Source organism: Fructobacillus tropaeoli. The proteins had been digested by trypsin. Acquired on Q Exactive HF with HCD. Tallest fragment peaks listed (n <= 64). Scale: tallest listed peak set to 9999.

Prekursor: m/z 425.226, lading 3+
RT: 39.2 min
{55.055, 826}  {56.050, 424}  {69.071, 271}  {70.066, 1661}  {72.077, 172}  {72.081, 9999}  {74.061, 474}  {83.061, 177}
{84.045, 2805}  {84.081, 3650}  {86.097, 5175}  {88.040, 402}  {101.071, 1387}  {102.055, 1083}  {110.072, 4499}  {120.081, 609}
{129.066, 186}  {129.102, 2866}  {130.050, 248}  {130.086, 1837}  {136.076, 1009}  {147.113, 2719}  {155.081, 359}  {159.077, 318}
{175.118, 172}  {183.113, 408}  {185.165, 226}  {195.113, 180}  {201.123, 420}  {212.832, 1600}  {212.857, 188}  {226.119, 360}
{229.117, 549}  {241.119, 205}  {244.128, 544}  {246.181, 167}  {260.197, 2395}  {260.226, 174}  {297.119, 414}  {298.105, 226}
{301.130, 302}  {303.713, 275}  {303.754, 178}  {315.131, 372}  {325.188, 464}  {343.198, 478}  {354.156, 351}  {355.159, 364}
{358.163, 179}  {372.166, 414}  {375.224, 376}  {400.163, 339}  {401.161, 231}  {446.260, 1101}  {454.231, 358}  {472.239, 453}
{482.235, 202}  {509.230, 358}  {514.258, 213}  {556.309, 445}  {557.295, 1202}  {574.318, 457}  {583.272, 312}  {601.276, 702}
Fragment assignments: 72.081 imm(V), 74.061 y1++, 84.045 imm(E-H2O), 84.081 imm(K-NH3), 86.097 imm(L/I), 88.040 a1, 101.071 imm(Q), 102.055 imm(E), 129.102 y1-H2O, 130.086 y1-NH3, 147.113 y1, 201.123 int VE-CO, 226.119 b2-H2O, 229.117 int VE, 244.128 b2, 260.197 y2, 315.131 int QAD, 325.188 b3-H2O, 343.198 b3, 358.163 int VEE, 375.224 y3, 446.260 y4, 454.231 b4-H2O, 472.239 b4, 556.309 y5-H2O, 557.295 y5-NH3, 574.318 y5, 583.272 b5-H2O, 601.276 b5
Peptide: DKVEEVQADLK (0.99)
Molecular formula: C54H92N14O21; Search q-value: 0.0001; Organism: Fructobacillus tropaeoli; Order taken from the database: D1-K2